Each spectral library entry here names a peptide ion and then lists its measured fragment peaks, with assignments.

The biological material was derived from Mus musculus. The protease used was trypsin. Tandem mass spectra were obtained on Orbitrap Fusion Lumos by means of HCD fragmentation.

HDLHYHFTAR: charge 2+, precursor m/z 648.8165
129.102 <663>
130.086 <98>
141.102 <71>
147.113 <125>
157.096 <65>
169.097 <79>
169.133 <64>
175.119 <369> (y1)
181.108 <132>
184.072 <69>
185.092 <110>
200.103 <95>
202.082 <108>
215.139 <74>
223.155 <275> (internal LH-28)
226.119 <81>
226.155 <162>
230.077 <184>
235.083 <64> (b2-18)
238.118 <60>
240.134 <125>
244.165 <184>
245.077 <75>
251.150 <165> (internal LH)
253.093 <999> (b2)
273.134 <61> (internal HY-28)
301.129 <107> (internal HY)
347.203 <103> (y3)
348.167 <429> (b3-18)
359.120 <92>
364.167 <64>
366.178 <351> (b3)
385.172 <65>
394.172 <101>
444.257 <198>
466.231 <248> (y7^2)
475.241 <158> (a4)
494.273 <230> (y4)
503.236 <194> (b4)
513.280 <62>
522.772 <142> (y8^2)
528.253 <101>
580.286 <241> (y9^2)
599.322 <66>
599.816 <125>
614.307 <68> (y5-17)
626.361 <214>
631.330 <635> (y5)
638.305 <100> (a5)
639.812 <179> (p-18^2)
660.271 <89>
666.301 <146> (b5)
783.381 <137>
794.392 <992> (y6)
803.361 <81> (b6)
841.450 <233>
847.425 <273>
903.970 <130>
914.429 <60> (y7-17)
931.453 <818> (y7)
1044.536 <696> (y8)
1055.503 <90>
1159.561 <456> (y9)
1169.539 <105>
P(correct): 99%